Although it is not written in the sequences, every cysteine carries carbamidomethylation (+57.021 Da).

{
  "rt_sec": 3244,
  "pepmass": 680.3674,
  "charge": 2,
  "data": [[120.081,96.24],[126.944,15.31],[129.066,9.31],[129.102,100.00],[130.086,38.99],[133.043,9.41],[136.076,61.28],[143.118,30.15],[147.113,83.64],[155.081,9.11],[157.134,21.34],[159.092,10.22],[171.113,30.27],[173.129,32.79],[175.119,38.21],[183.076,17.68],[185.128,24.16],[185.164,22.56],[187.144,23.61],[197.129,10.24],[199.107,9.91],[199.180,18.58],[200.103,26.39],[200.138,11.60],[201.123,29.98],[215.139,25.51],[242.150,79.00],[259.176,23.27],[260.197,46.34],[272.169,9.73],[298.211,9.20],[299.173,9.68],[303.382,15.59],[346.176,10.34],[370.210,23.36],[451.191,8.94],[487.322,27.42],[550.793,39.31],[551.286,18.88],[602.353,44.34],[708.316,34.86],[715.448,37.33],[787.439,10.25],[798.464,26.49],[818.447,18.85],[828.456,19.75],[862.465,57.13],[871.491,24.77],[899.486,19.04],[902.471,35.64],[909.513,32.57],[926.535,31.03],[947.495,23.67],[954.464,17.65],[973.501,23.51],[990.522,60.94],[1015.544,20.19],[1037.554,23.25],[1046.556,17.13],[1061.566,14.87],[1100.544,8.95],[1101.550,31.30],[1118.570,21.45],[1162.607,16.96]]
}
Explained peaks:
y1	147.11
y2	260.20
y4	487.32
y5	602.35
y6	715.45
y7	862.47
y8	990.52
y9	1118.57
b2	129.07
b3	242.15
b4	370.21
b10	1100.54
y1-H2O	129.10
y1-NH3	130.09
y8-CH4SO	926.54
y8-NH3	973.50
y9-NH3	1101.55
y9-H2O(2+)	550.79
y9-NH3(2+)	551.29
internal-GLQ	299.17
Rank 1: AGLQQM(+15.99)IDNILK 99%
Mods: oxidation on M6 | Chemical formula: C58H102N16O19S | Monoisotopic mass: 1358.7228 Da | Precursor mass error: -1.9 ppm | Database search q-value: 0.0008 | Residues the ladder does not order: A1-G2, N9-I10

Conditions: Proteolytic enzyme: trypsin. Note that fragmentation was by HCD.